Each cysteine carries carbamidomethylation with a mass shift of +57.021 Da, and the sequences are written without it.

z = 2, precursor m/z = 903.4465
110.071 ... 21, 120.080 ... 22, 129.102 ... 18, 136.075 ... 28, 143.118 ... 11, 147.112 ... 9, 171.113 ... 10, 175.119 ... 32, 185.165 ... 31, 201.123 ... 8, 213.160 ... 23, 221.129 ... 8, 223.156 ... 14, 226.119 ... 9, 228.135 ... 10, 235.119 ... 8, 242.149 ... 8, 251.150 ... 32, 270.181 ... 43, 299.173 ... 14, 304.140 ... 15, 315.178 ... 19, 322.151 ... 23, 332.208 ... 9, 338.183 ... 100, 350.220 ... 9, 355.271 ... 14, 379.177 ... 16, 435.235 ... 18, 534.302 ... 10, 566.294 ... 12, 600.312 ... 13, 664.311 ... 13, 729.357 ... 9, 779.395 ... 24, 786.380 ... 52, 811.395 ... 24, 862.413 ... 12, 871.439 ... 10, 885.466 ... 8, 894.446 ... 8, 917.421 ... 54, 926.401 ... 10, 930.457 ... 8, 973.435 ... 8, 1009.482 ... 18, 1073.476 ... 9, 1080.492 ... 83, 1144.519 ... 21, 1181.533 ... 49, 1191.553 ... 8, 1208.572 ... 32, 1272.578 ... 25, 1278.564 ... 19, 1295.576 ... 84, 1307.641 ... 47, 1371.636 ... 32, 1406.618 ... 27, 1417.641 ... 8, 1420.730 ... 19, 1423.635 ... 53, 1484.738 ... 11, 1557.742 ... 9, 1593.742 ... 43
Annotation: 175.119 (y1) | 379.177 (y3) | 664.311 (y6) | 926.401 (y8) | 1073.476 (y9) | 1144.519 (y10) | 1272.578 (y11) | 1371.636 (y12) | 811.395 (y14^2) | 322.151 (b3) | 435.235 (b4) | 534.302 (b5) | 1484.738 (b14) | 315.178 (y3-64) | 600.312 (y6-64) | 862.413 (y8-64) | 1009.482 (y9-64) | 1208.572 (y11-64) | 1307.641 (y12-64) | 1420.730 (y13-64) | 779.395 (y14-64^2) | 304.140 (b3-18) | 871.439 (precursor-64^2) | 894.446 (precursor-18^2) | 299.173 (int. VQA) | 350.220 (int. HLV) | 110.071 (imm(H)) | 120.080 (imm(F))
Best hit: SPHLVQAFFDAVDGM[Oxidation]R
Confidence: highly likely
Other contenders: none found
Mods: oxidation on M15
Precursor mass error: +12.1 ppm
Explained intensity: 36%
Protein match: U2 small nuclear ribonucleoprotein family protein, putative (TGME49_205010, S8F8W2)
Location: 1305-1320
Stretches of unproven order: S1-P2, F9-D10, A11-D13

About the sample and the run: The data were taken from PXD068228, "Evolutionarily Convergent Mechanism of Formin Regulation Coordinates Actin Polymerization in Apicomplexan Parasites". Organism(s): Toxoplasma gondii ME49. Sample conditions: strain: ME49; extract: in-gel tryptic digest. Proteins were subjected to digestion with trypsin. Tandem mass spectra were obtained on Orbitrap Eclipse.